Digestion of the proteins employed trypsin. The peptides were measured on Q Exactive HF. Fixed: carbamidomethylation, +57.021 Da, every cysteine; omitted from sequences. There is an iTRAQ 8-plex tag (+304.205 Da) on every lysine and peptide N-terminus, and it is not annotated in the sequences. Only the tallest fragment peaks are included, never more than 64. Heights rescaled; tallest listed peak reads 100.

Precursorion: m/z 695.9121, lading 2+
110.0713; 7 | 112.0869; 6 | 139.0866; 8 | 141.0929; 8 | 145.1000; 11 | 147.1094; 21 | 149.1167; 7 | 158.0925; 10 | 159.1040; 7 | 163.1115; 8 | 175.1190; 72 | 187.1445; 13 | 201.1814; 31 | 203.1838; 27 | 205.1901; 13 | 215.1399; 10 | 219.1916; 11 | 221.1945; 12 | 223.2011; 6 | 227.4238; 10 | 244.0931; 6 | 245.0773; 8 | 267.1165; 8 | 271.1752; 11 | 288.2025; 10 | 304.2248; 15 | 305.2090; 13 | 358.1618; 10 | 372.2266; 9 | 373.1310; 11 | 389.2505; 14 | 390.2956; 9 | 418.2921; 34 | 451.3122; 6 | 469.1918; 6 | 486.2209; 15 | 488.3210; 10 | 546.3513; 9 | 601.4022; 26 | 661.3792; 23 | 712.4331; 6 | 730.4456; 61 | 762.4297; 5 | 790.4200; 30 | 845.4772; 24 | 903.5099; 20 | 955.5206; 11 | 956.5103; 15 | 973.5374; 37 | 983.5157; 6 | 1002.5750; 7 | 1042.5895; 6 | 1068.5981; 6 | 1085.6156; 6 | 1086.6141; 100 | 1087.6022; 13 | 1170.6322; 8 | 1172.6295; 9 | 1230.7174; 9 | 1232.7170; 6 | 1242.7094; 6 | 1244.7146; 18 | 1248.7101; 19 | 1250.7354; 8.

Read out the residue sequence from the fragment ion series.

From precursor m/z 695.9121 and charge 2+, the neutral mass comes to 1389.810 Da.

From a start of water plus a proton (19.018), the y ions read from the C-terminal end:
y1 175.1190: +156.1012 = R
y2 288.2025: +113.0835 = L/I
y3 389.2505: +101.0480 = T
y4 488.3210: +99.0705 = V
y5 601.4022: +113.0812 = L/I
y6 730.4456: +129.0434 = E
y7 845.4772: +115.0316 = D
y8 973.5374: +128.0602 = Q
Last y -> MH+ (whole peptide): 417.28 = L/I with the terminal +304.21

b series, N-terminal end first, starting from the mass of a proton (1.007):
b1 418.2921: +417.2848 = L/I with the terminal +304.21
b2 546.3513: +128.0592 = Q
b3 661.3792: +115.0279 = D
b4 790.4200: +129.0408 = E
b5 903.5099: +113.0899 = L/I
b6 1002.5750: +99.0651 = V
What remains between the final b ion and the whole peptide (MH+, less water)? 370.23 = an unassigned stretch

matched_peptide = LQDELVTLR; calculated_mass = 1389.813 Da. The steps do not tell L from I, so the letters chosen there are not shown by the ladders.

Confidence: high
Interpreted peaks: 112.0869 (imm R-NH3); 158.0925 (y1-NH3); 175.1190 (y1); 187.1445 (internal TL-CO); 215.1399 (internal TL); 244.0931 (internal QD); 245.0773 (internal DE); 271.1752 (y2-NH3); 288.2025 (y2); 358.1618 (internal DEL); 372.2266 (y3-NH3); 389.2505 (y3); 390.2956 (a1); 418.2921 (b1); 486.2209 (internal QDEL); 488.3210 (y4); 546.3513 (b2); 601.4022 (y5); 661.3792 (b3); 712.4331 (y6-H2O); 730.4456 (y6); 762.4297 (a4); 790.4200 (b4); 845.4772 (y7); 903.5099 (b5); 955.5206 (y8-H2O); 956.5103 (y8-NH3); 973.5374 (y8); 1002.5750 (b6); 1085.6156 (b7-H2O); 1086.6141 (b7-NH3)